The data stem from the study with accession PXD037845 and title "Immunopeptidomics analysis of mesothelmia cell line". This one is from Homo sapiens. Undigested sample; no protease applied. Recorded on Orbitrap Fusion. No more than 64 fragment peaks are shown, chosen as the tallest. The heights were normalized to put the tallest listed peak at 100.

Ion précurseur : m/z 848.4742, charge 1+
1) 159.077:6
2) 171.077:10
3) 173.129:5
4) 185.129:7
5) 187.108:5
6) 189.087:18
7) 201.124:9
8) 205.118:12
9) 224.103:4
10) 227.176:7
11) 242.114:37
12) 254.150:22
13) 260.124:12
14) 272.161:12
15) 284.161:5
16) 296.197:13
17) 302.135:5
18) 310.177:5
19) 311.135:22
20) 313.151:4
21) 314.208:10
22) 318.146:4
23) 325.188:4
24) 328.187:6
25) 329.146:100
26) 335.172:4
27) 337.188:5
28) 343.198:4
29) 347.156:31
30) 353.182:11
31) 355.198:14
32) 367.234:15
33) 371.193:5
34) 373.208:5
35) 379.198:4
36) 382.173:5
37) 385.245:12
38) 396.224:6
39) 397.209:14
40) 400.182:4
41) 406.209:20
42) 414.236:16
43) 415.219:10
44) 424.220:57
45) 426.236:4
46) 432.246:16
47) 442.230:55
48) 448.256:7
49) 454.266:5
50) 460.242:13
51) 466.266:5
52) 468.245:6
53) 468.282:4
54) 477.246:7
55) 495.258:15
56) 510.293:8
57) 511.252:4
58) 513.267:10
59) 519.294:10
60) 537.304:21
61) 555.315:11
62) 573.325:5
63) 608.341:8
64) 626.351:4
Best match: STASILASV
Confidence in the match: almost certain, 99%
Mods: none; Chemical formula: C36H65N9O14; Calculated mass: 847.4651 Da; Precursor mass error: +2.2 ppm; Share of listed intensity explained: 44%; Cleavages seen: 6 of 8; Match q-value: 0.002; Protein match: Catenin delta-1 (CTNND1, O60716); Position in protein: 8-16; Organism: Homo sapiens; Order not fixed by the main ion series: S1-T2, S8-V9
Fragment matches: y2-H2O+ 187.108 | b2+ 189.087 | y2+ 205.118 | internal ASI-H2O 254.150 | b3+ 260.124 | internal ASI 272.161 | internal SIL-H2O 296.197 | internal SIL 314.208 | b4-H2O+ 329.146 | b4+ 347.156 | internal TASI 373.208 | internal ASIL 385.245 | a5+ 432.246 | b5-H2O+ 442.230 | b5+ 460.242 | b6-H2O+ 555.315 | b6+ 573.325 | b7-H2O+ 626.351